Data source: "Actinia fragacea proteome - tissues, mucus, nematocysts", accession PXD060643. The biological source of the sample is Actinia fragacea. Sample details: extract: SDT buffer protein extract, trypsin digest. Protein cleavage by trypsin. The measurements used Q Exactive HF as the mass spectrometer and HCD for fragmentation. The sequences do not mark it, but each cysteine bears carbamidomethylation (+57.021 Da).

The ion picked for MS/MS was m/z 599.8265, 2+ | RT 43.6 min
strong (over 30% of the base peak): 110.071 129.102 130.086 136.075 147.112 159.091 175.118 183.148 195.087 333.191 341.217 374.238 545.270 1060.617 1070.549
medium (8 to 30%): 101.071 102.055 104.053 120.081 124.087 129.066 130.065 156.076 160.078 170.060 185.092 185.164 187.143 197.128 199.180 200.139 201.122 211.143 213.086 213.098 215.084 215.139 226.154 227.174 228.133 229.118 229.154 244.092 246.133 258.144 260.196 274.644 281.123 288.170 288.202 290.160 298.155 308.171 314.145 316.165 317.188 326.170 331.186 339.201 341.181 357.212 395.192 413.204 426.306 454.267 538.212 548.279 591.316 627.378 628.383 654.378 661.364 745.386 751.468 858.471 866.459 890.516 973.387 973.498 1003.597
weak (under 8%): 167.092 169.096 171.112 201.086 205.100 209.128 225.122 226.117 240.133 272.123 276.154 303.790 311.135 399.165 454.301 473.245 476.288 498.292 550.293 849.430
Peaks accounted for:
147.112 → y1 +K
333.191 → y2 +W
545.270 → y4 +PD
745.386 → y6 +SL
858.471 → y7 +L
973.498 → y8 +D
1070.549 → y9 +P
226.154 → b2 +KP
341.181 → b3 +D
454.267 → b4 +L
654.378 → b6 +SL
866.459 → b8 +PD
129.102 → y1-H2O
130.086 → y1-NH3
316.165 → y2-NH3
209.128 → b2-NH3
849.430 → b8-NH3
591.316 → p-NH3++
326.170 → PDL internal
399.165 → PDW internal
413.204 → PDLS internal
159.091 → Imm-W
Best hit: KPDLSLPDWK (confident, 99%)
Cleavages seen: 7 of 9 | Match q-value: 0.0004 | Protein: Neuroblast differentiation-associated protein AHNAK-like (LOC116303794, A0A6P8IQS2)